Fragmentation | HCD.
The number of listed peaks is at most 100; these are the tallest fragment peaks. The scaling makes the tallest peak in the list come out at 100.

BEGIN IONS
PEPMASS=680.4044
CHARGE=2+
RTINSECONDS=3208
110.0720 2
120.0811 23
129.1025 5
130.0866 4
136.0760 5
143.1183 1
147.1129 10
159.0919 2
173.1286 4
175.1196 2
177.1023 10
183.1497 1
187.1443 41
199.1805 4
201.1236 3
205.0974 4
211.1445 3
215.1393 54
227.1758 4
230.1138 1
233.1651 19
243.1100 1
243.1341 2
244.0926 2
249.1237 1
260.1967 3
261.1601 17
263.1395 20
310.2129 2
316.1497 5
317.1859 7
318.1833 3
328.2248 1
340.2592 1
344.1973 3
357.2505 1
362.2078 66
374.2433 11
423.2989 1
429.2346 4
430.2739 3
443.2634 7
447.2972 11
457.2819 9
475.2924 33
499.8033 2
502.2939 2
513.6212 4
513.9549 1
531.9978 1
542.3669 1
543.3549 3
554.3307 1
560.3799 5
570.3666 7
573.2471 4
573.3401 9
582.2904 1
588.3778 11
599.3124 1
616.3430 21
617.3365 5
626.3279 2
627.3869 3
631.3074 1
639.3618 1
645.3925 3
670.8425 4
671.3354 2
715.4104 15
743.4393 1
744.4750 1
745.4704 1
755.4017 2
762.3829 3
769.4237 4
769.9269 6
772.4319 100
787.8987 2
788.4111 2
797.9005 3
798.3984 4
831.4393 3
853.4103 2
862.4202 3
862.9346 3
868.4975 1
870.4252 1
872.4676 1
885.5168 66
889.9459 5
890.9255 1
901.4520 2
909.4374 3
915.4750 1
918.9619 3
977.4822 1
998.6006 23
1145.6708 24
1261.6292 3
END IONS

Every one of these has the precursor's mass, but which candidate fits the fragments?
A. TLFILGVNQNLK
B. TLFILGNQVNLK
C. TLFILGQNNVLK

It is A, TLFILGVNQNLK.

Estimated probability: 0.99
Peak identities:
- 120.0811: immonium F
- 129.1025: y1-H2O
- 130.0866: y1-NH3
- 147.1129: y1
- 187.1443: a2
- 199.1805: int. IL-CO
- 215.1393: b2
- 227.1758: int. IL
- 233.1651: int. LF-CO
- 243.1100: int. NQ
- 260.1967: y2
- 261.1601: int. LF
- 344.1973: b3-H2O
- 362.2078: b3
- 374.2433: y3
- 443.2634: y8(2+)
- 447.2972: a4
- 457.2819: b4-H2O
- 475.2924: b4
- 499.8033: y9(2+)
- 502.2939: y4
- 560.3799: a5
- 570.3666: b5-H2O
- 573.3401: y10(2+)
- 588.3778: b5
- 599.3124: y5-NH3
- 616.3430: y5
- 627.3869: b6-H2O
- 645.3925: b6
- 715.4104: y6
- 755.4017: y7-NH3
- 772.4319: y7
- 868.4975: y8-NH3
- 885.5168: y8
- 998.6006: y9
- 1145.6708: y10